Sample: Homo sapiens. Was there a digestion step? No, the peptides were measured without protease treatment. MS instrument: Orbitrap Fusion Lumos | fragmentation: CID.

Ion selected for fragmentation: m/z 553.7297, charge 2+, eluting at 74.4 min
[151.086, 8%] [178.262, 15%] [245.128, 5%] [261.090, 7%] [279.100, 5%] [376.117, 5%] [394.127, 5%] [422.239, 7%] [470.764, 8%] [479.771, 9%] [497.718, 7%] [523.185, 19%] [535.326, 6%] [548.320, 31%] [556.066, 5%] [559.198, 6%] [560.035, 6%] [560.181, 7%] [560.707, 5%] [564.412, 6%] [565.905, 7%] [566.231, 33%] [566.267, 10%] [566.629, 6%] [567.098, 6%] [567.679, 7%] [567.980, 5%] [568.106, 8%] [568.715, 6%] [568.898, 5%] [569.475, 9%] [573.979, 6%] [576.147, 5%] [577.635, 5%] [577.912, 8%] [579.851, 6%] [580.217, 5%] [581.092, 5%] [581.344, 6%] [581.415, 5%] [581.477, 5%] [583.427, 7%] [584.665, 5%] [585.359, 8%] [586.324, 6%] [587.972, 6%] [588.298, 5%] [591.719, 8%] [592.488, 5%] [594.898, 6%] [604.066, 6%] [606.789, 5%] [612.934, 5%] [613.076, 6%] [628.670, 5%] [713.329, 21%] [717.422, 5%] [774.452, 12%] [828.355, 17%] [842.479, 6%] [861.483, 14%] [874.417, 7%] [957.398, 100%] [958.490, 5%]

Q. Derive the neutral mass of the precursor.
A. The value is 1105.445 Da, the product of (m/z − 1.00728) and 2.

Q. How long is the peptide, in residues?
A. Peptide length = 9 residues.

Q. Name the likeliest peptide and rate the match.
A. {"FPASYFDEM": 0.99}

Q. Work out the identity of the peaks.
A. y2 = 279.10; y3 = 394.13; b2 = 245.13; b6 = 713.33; b7 = 828.36; b8 = 957.40; y2-18 = 261.09; y3-18 = 376.12; y4-18 = 523.19